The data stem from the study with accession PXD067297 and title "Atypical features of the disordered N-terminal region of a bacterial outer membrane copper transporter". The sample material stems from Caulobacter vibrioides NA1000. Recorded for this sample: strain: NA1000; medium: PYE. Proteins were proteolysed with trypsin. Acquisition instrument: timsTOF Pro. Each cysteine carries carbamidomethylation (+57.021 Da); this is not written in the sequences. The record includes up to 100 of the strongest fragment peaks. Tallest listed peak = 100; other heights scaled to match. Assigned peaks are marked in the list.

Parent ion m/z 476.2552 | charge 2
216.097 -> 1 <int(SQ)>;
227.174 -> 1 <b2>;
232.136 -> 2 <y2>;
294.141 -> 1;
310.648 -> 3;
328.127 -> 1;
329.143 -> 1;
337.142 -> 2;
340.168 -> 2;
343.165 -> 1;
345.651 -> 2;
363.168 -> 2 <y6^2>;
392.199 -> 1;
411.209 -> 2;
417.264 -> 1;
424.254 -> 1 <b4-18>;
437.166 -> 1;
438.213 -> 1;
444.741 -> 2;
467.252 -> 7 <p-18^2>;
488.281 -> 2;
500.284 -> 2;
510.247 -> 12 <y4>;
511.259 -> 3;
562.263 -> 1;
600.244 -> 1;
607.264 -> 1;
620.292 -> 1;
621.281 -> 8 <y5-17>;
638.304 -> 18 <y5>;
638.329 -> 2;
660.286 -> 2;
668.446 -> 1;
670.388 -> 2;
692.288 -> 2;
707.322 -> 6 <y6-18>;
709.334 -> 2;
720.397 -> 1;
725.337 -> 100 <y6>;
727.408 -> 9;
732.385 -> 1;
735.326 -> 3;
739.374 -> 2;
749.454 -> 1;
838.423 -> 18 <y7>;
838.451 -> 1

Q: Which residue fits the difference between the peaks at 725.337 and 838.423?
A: Spacing 113.086 -> leucine or isoleucine (L/I), residue mass 113.084.

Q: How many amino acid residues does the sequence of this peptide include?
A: 8 residues long.

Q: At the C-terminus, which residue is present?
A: R, arginine.

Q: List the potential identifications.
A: LLSQFMGR
Reliability: firm, 99%

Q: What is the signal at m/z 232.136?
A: m/z 232.136 is assigned as y2, that is, the last 2 residues (GR), charge 1+.